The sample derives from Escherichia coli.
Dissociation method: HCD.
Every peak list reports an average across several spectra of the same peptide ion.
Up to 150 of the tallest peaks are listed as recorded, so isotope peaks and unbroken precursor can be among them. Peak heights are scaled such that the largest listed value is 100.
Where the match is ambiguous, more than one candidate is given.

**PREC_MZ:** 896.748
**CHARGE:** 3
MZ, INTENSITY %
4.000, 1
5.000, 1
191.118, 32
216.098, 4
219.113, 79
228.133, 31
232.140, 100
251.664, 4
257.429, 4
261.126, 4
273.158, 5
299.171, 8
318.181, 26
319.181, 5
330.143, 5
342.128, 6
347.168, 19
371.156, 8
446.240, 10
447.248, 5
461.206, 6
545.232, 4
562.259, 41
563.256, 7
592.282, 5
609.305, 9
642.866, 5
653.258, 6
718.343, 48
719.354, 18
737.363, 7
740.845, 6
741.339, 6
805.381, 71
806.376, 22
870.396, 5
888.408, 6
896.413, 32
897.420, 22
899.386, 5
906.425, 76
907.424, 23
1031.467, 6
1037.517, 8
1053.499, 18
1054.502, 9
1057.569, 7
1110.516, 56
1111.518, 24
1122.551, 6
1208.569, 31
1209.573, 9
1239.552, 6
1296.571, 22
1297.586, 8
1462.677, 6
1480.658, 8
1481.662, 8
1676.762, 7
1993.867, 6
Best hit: FAVQYQGKN(deam)GNPSGEGFTSGVTNN(deam)GR, probability 90% or FAVQYQGKNGN(deam)PSGEGFTSGVTNN(deam)GR, probability 5%
Formula: C114H170N34O42
Theoretical neutral mass: 2687.2212 Da
Bond coverage: 18 of 25
Protein match: Outer membrane porin C (ompC, P06996)
Residues whose order the peaks leave open: F1-A2, G7-N9, G10-N11, P12-S13, G20-V21, G25-R26
Peaks accounted for under the best match: 191.118 (a2), 216.098 (int(TN)), 219.113 (b2), 228.133 (int(VQ)), 232.140 (y2), 299.171 (int(AVQ)), 318.181 (b3), 319.181 (b3+i), 330.143 (y3-NH3), 347.168 (y3), 371.156 (int(PSGE)), 446.240 (b4), 447.248 (b4+i), 461.206 (y4), 545.232 (y5-NH3), 562.259 (y5), 563.256 (y5+i), 592.282 (b5-NH3), 609.305 (b5), 718.343 (y7), 719.354 (y7+i), 737.363 (b6), 740.845 (y15(2+)), 741.339 (y15(2+)+i), 805.381 (y8), 806.376 (y8+i), 888.408 (y9-H2O), 906.425 (y9), 907.424 (y9+i), 1031.467 (y21-H2O(2+)), 1037.517 (b9), 1053.499 (y10), 1054.502 (y10+i), 1110.516 (y11), 1111.518 (y11+i), 1208.569 (b11), 1209.573 (b11+i), 1239.552 (y12), 1296.571 (y13), 1297.586 (y13+i), 1462.677 (y15-H2O), 1480.658 (y15), 1481.662 (y15+i)